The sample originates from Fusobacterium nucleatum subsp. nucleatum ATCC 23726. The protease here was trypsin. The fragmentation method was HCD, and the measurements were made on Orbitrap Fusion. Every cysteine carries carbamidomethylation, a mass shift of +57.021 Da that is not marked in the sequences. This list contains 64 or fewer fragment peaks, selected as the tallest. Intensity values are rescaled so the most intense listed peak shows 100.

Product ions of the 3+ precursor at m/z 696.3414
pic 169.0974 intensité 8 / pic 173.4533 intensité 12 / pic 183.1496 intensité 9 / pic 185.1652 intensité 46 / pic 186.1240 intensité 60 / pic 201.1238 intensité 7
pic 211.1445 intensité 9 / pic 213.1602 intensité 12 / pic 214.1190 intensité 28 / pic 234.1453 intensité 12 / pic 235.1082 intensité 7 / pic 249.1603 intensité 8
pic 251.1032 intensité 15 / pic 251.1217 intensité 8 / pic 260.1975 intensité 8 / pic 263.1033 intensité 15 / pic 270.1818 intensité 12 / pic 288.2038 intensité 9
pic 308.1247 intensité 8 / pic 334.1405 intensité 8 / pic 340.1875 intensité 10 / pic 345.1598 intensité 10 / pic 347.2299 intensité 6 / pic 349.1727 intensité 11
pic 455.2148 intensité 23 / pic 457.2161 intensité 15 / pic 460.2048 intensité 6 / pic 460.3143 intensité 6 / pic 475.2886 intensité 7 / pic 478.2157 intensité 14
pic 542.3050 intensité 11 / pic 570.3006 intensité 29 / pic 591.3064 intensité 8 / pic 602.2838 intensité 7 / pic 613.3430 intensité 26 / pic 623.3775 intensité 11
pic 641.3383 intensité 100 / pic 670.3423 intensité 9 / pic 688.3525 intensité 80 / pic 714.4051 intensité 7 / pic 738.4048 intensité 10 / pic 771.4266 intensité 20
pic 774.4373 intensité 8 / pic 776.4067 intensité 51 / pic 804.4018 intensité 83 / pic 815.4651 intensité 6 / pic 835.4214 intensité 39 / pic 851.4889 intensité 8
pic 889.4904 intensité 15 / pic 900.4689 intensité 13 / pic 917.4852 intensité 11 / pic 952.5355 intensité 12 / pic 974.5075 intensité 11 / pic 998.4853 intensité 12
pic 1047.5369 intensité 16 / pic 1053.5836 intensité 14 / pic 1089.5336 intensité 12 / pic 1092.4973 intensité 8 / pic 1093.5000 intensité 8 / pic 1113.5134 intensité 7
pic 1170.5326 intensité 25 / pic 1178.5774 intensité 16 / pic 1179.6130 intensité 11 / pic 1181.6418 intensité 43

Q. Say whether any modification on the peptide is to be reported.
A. Yes, record deamidation on N11.

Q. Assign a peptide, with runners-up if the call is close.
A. RDGGAIAYLGN[Deamidated]YFPLEDSK
How sure: confident

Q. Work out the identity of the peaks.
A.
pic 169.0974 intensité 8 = ? / pic 173.4533 intensité 12 = ? / pic 183.1496 intensité 9 = int. PL-CO / pic 185.1652 intensité 46 = ? / pic 186.1240 intensité 60 = ? / pic 201.1238 intensité 7 = ?
pic 211.1445 intensité 9 = int. PL / pic 213.1602 intensité 12 = ? / pic 214.1190 intensité 28 = ? / pic 234.1453 intensité 12 = y2 / pic 235.1082 intensité 7 = int. AY / pic 249.1603 intensité 8 = ?
pic 251.1032 intensité 15 = ? / pic 251.1217 intensité 8 = ? / pic 260.1975 intensité 8 = ? / pic 263.1033 intensité 15 = ? / pic 270.1818 intensité 12 = ? / pic 288.2038 intensité 9 = ?
pic 308.1247 intensité 8 = ? / pic 334.1405 intensité 8 = ? / pic 340.1875 intensité 10 = int. PLE / pic 345.1598 intensité 10 = ? / pic 347.2299 intensité 6 = ? / pic 349.1727 intensité 11 = y3
pic 455.2148 intensité 23 = int. PLED / pic 457.2161 intensité 15 = b5 / pic 460.2048 intensité 6 = y4-H2O / pic 460.3143 intensité 6 = ? / pic 475.2886 intensité 7 = ? / pic 478.2157 intensité 14 = y4
pic 542.3050 intensité 11 = a6 / pic 570.3006 intensité 29 = b6 / pic 591.3064 intensité 8 = ? / pic 602.2838 intensité 7 = ? / pic 613.3430 intensité 26 = a7 / pic 623.3775 intensité 11 = ?
pic 641.3383 intensité 100 = b7 / pic 670.3423 intensité 9 = y6-H2O / pic 688.3525 intensité 80 = y6 / pic 714.4051 intensité 7 = ? / pic 738.4048 intensité 10 = ? / pic 771.4266 intensité 20 = ?
pic 774.4373 intensité 8 = ? / pic 776.4067 intensité 51 = a8 / pic 804.4018 intensité 83 = b8 / pic 815.4651 intensité 6 = ? / pic 835.4214 intensité 39 = y7 / pic 851.4889 intensité 8 = ?
pic 889.4904 intensité 15 = a9 / pic 900.4689 intensité 13 = ? / pic 917.4852 intensité 11 = b9 / pic 952.5355 intensité 12 = ? / pic 974.5075 intensité 11 = b10 / pic 998.4853 intensité 12 = y8
pic 1047.5369 intensité 16 = ? / pic 1053.5836 intensité 14 = ? / pic 1089.5336 intensité 12 = b11 / pic 1092.4973 intensité 8 = ? / pic 1093.5000 intensité 8 = ? / pic 1113.5134 intensité 7 = y9
pic 1170.5326 intensité 25 = y10 / pic 1178.5774 intensité 16 = ? / pic 1179.6130 intensité 11 = ? / pic 1181.6418 intensité 43 = ?